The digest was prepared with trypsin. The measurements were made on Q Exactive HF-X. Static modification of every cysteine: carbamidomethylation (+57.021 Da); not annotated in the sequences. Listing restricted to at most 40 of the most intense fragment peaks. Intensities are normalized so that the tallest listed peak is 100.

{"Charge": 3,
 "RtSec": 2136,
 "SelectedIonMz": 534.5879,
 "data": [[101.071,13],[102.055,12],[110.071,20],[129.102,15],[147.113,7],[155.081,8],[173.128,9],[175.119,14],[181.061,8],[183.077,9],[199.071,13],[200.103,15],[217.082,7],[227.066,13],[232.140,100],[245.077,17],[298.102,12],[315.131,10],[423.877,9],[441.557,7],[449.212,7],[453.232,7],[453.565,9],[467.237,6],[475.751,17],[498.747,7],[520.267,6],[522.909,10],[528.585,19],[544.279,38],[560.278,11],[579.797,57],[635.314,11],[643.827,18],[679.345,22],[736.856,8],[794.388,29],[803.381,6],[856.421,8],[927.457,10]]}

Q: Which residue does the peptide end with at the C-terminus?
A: Arginine (R).

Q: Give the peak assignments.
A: 175.119 -> y1 | 232.140 -> y2 | 560.278 -> y5 | 794.388 -> y7 | 475.751 -> y8^2 | 544.279 -> y9^2 | 579.797 -> y10^2 | 643.827 -> y11^2 | 679.345 -> y12^2 | 453.232 -> y12^3 | 736.856 -> y13^2 | 245.077 -> b2 | 467.237 -> y8-17^2 | 635.314 -> y11-17^2 | 227.066 -> b2-18 | 298.102 -> b3-18 | 102.055 -> a1 | 217.082 -> a2 | 528.585 -> precursor-18^3 | 200.103 -> internal AQ | 315.131 -> internal DAQ | 101.071 -> immonium Q | 110.071 -> immonium H | 453.565 -> y12^3 M+1

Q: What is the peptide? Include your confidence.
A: EDAQAHRPHNVDGR, near certain